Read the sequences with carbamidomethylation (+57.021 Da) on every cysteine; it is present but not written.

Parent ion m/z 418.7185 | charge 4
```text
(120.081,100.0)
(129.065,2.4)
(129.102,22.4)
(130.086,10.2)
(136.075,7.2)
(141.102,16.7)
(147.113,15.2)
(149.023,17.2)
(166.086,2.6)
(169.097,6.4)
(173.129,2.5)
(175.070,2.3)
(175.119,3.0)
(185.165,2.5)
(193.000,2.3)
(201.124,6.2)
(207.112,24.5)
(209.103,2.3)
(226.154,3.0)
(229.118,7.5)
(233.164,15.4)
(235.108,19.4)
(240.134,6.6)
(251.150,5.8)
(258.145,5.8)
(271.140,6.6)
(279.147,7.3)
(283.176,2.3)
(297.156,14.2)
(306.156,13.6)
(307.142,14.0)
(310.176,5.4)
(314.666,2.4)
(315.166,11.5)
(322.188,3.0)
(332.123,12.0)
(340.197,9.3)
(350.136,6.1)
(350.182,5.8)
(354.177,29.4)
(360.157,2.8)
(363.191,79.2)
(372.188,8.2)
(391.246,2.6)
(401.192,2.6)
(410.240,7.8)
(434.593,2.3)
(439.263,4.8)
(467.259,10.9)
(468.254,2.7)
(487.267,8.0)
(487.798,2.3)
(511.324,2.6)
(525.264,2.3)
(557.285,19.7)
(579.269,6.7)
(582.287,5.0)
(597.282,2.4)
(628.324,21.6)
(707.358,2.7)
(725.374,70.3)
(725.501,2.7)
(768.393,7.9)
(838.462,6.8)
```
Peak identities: y1 147.113; y2 307.142; y4 557.285; y4^2+ 279.147; y5 628.324; y5^2+ 314.666; y6 725.374; y6^2+ 363.191; y7 838.462; b2 372.188; y1-18 129.102; y1-17 130.086; y5-17^2+ 306.156; b2-18 354.177; b3-18 467.259; b4-18 582.287; internal PA-28 141.102; internal PA 169.097; internal LD-28 201.124; internal SF-28 207.112; internal AH 209.103; internal LD 229.118; internal SF 235.108; internal HL 251.150; internal AHL 322.188; internal DSF-18 332.123; internal DSF 350.136; internal PAHLC 579.269; immonium F 120.081
Peptide call: EK(gg)LDSFLPAHLCK
Estimated confidence: 99%
Modifications: a diglycine remnant of ubiquitin on K2 | Elemental formula: C74H118N20O22S | Calculated monoisotopic mass: 1670.8450 Da | Mass error: -0.1 ppm | Matched intensity: 75% | Protein: FERM domain-containing protein 8 (Frmd8, Q3UFK8) | Observed mass: 1670.845 Da

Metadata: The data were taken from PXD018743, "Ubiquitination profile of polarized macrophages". Taxon: Mus musculus. Experimental condition: material: macrophages; treatment: lipopolysaccharide; extract: K-ε-GG ubiquitin remnant peptide enrichment. The digesting enzyme was trypsin. The mass spectrometer used was Q Exactive, with HCD as the fragmentation method.